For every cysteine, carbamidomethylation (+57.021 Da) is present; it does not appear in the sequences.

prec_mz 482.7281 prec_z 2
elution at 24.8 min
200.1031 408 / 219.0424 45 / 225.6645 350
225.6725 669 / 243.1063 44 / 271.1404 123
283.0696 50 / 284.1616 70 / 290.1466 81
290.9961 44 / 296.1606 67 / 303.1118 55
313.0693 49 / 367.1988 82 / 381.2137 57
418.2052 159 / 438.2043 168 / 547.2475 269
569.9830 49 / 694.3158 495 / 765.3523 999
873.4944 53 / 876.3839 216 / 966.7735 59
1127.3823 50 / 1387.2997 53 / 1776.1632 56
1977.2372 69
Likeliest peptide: AQAFEQDR
Reliability: very high, 99%
Formula: C40H61N13O15; Theoretical neutral mass: 963.4410 Da; Bond coverage: 5 of 7; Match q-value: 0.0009; Precursor neutral mass: 963.442 Da; Stretches of unproven order: A1-Q2, D7-R8
Matched peaks:
200.1031  b2
271.1404  b3
290.1466  y2
418.2052  b4
438.2043  y7-18^2+
547.2475  b5
694.3158  y5
765.3523  y6
876.3839  y7-17

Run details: For digestion, trypsin was used. MS instrument: Orbitrap Exploris 480 | fragmentation: HCD.